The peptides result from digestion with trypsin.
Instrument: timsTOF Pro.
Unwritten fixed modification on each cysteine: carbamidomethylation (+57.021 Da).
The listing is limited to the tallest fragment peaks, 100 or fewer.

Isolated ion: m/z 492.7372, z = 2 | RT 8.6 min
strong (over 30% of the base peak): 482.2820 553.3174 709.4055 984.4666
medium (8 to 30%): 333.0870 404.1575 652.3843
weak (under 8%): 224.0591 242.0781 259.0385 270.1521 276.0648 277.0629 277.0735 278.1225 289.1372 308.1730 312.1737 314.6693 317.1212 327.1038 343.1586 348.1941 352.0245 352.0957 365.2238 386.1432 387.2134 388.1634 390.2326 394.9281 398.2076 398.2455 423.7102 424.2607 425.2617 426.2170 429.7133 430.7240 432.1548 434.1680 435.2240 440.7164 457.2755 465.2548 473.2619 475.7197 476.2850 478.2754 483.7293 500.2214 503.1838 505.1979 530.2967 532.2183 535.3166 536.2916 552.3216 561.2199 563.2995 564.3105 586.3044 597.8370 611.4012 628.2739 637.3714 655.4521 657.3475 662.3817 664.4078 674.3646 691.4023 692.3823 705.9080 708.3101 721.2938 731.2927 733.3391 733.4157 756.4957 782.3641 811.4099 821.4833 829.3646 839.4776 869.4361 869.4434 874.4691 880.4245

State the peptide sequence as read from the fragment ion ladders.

Converting the precursor at m/z 492.7372 (2+) to neutral mass gives 983.460 Da.

y series read C-terminus first; origin at water plus a proton (19.018):
y2 312.1737: +293.1559 = perhaps H + R (order unknown)
y3 425.2617: +113.0880 = L/I
y4 482.2820: +57.0203 = G
y5 553.3174: +71.0354 = A
y6 652.3843: +99.0669 = V
y7 709.4055: +57.0212 = G
y8 869.4434: +160.0379 = C(+57.02)
Last y ion to whole peptide (MH+): 115.02 = D

The b ions, taken from the N-terminus, build up from a proton (1.007):
b2 276.0648: +275.0575 = perhaps C(+57.02) + D (order unknown)
b3 333.0870: +57.0222 = G
b4 432.1548: +99.0678 = V
b5 503.1838: +71.0290 = A

Together the steps give DCGVAGL{293.1559}, with each open stretch written as its mass. Mass does not tell L from I, so L stands for either.

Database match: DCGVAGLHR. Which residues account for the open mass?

Gap 293.1559 -> HR (293.160)
The whole peptide comes to 983.461 Da, against 983.460 measured.

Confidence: 0.99
Interpreted peaks: y2 (312.1737), y3 (425.2617), y4 (482.2820), y5 (553.3174), y6 (652.3843), y7 (709.4055), y8 (869.4434), y8^2+ (435.2240), b2 (276.0648), b3 (333.0870), b4 (432.1548), b5 (503.1838), y4-NH3 (465.2548), y5-NH3 (536.2916), y7-NH3 (692.3823), a4 (404.1575), precursor-H2O^2+ (483.7293), precursor (984.4666), GLH internal (308.1730), CGVA internal (388.1634)